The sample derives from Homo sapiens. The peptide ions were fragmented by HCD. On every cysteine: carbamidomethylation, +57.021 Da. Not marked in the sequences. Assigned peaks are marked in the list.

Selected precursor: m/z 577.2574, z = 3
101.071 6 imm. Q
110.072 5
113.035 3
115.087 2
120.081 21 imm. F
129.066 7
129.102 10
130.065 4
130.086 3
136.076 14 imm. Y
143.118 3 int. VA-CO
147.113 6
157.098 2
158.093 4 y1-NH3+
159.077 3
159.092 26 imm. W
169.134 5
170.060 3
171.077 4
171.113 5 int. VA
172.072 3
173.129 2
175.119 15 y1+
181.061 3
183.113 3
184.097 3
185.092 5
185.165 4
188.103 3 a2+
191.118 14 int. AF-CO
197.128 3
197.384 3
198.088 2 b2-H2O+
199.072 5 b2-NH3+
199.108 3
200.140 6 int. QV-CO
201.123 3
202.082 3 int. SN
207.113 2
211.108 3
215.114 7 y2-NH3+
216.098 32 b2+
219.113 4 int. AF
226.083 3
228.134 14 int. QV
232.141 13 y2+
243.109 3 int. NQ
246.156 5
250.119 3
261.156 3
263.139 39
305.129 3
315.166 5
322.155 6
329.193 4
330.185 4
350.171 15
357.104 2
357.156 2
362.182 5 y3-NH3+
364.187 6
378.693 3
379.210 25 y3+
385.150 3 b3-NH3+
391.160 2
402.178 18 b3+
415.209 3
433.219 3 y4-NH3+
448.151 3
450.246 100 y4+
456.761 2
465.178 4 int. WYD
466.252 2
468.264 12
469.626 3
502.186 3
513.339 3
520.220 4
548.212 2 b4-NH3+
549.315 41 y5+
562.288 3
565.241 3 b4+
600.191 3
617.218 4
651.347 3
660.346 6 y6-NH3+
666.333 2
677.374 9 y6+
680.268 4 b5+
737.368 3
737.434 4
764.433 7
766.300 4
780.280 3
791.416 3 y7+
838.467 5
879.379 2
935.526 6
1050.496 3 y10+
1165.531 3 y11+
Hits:
1. TNWYDN[+0.9840]GSNQVAFGR: 0.98
PTMs: deamidation on N6 | Molecular formula: C75H104N22O26 | Error: +0.7 ppm | Matched intensity: 60% | Cleavages seen: 11 of 14 | Order not fixed by the main ion series: T1-N2, N6-S8